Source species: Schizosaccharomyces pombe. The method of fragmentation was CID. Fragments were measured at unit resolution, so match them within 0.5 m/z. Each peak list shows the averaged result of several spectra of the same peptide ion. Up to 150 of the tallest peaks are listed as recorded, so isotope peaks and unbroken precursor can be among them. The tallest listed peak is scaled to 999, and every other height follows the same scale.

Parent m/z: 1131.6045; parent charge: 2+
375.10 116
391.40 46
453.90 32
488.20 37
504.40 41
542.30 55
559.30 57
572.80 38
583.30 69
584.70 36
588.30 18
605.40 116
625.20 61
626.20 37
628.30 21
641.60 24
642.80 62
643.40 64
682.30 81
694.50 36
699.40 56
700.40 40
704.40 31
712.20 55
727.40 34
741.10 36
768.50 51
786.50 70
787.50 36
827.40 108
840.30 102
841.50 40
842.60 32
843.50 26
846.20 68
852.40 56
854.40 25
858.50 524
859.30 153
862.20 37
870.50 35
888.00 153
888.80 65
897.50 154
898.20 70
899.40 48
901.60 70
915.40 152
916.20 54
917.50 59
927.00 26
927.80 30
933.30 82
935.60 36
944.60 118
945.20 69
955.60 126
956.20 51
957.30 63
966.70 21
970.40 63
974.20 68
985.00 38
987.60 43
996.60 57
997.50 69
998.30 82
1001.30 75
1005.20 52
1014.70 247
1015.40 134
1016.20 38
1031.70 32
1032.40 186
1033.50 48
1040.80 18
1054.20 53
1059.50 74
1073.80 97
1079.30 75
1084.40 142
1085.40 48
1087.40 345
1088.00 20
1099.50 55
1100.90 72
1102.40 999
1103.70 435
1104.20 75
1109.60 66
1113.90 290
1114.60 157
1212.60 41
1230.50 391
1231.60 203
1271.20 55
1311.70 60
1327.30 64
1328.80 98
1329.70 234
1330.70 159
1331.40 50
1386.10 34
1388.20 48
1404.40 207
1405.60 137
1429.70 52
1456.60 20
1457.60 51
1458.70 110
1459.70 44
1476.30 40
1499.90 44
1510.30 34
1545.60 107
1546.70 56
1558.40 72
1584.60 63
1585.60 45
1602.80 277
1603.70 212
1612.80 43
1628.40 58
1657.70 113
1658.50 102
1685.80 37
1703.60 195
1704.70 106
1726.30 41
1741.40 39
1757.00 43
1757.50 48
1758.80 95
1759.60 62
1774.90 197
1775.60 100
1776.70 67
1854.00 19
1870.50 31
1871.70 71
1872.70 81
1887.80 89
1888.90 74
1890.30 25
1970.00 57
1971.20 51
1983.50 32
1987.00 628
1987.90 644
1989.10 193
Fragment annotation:
375.10 → b3
488.20 → b4
542.30 → b5-NH3
559.30 → b5
588.30 → y5-NH3
605.40 → y5
643.40 → b6-NH3
699.40 → b7-H2O
704.40 → y6
840.30 → y8-H2O
858.50 → y8
888.00 → y17^2+
915.40 → b9-H2O
933.30 → b9
944.60 → y18^2+
1015.40 → b10-NH3
1032.40 → b10
1033.50 → b10 isotope
1084.40 → y10-H2O
1102.40 → y10
1212.60 → y11-H2O
1230.50 → y11
1231.60 → y11 isotope
1311.70 → y12-H2O
1329.70 → y12
1330.70 → y12 isotope
1458.70 → y13
1459.70 → y13 isotope
1545.60 → y14
1546.70 → y14 isotope
1602.80 → y15
1603.70 → y15 isotope
1657.70 → b16
1658.50 → b16 isotope
1685.80 → y16-H2O
1703.60 → y16
1704.70 → y16 isotope
1758.80 → b17
1774.90 → y17
1854.00 → b18-H2O
1887.80 → y18
1888.90 → y18 isotope
1970.00 → b19-NH3
1971.20 → b19-NH3 isotope
1987.00 → b19
1987.90 → b19 isotope
Matches: {"NFIIATGSEVKPFPGVTIDEK": 0.99}
Chemical formula: C104H164N24O32
Calculated monoisotopic mass: 2261.1943 Da
Cleavages seen: 14 of 20
From protein: Dihydrolipoyl dehydrogenase, mitochondrial (dld1, O00087)
Protein positions: 182-202
Organism: Schizosaccharomyces pombe
Stretches of unproven order: N1-I3, P12-F13, P14-G15, I18-D19, E20-K21